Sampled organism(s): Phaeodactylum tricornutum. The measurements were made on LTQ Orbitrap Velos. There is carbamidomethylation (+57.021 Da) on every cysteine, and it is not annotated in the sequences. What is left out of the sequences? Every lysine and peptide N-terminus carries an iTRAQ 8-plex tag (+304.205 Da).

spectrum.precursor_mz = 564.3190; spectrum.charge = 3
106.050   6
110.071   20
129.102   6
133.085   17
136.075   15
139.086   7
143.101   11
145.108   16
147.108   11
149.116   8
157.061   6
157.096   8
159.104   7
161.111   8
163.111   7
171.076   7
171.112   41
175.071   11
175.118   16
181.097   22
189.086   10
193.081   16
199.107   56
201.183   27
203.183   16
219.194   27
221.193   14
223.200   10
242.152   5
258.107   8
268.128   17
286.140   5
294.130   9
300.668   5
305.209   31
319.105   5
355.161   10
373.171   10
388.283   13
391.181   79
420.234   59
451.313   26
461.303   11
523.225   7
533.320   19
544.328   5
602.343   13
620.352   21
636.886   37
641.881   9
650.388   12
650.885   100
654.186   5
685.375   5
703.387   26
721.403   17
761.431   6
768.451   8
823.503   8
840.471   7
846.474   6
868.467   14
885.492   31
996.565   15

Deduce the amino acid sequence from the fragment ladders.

Precursor m/z 564.3190, charge 3+, neutral mass 1689.935 Da.

y series, read from the C-terminus, starting from water plus a proton (19.018):
y1 106.050: +87.032 = S
y2 193.081: +87.031 = S
y3 294.130: +101.049 = T
y4 391.181: +97.051 = P
From the last y ion up to MH+: 1299.76 = a stretch that the mass alone does not identify

Take a proton (1.007) as the start and read the b series from the N-terminus:
b1 420.234: +419.227 = D with the terminal +304.21
b2 533.320: +113.086 = L/I
b3 620.352: +87.032 = S
b4 721.403: +101.051 = T
b5 868.467: +147.064 = F

Joining the ladders at b 868.467 and y 391.181: 432.30 = K(+304.21)

The matching sequence is DLSTFKPTSS, which has a calculated mass of 1689.940 Da. Note that the steps do not separate L from I.

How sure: 99%
Ions assigned: {"y1+": 106.050, "y2-H2O+": 175.071, "y2+": 193.081, "int PTS-H2O": 268.128, "int PTS": 286.140, "y3+": 294.130, "whole tag": 305.209, "y4-H2O+": 373.171, "y4+": 391.181, "b1+": 420.234, "b2+": 533.320, "b3-H2O+": 602.343, "b3+": 620.352, "b6-H2O++": 641.881, "b6++": 650.885, "b4-H2O+": 703.387, "b4+": 721.403, "int STFK": 768.451, "a5+": 840.471, "b5+": 868.467}